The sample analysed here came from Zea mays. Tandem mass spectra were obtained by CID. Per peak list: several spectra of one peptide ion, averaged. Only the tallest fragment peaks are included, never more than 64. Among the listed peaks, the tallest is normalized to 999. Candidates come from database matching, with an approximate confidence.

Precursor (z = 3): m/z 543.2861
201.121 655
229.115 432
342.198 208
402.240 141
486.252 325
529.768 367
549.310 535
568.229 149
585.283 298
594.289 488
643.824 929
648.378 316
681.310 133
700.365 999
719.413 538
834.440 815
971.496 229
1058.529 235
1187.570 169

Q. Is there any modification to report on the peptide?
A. Modifications to report: none.

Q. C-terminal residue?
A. Arginine [R].

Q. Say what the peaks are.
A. {"a_2": 201.12, "b_2": 229.12, "b_3": 342.20, "y_3": 402.24, "y_8(2+)": 486.25, "y_9(2+)": 529.77, "y_4": 549.31, "y_10-H2O(2+)": 585.28, "y_10(2+)": 594.29, "y_11(2+)": 643.82, "y_5": 648.38, "y_12(2+)": 700.37, "y_6": 719.41, "y_7": 834.44, "y_8": 971.50, "y_9": 1058.53, "y_10": 1187.57}

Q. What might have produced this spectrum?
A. DLLVESHDAVFQVR
Posterior probability: 99%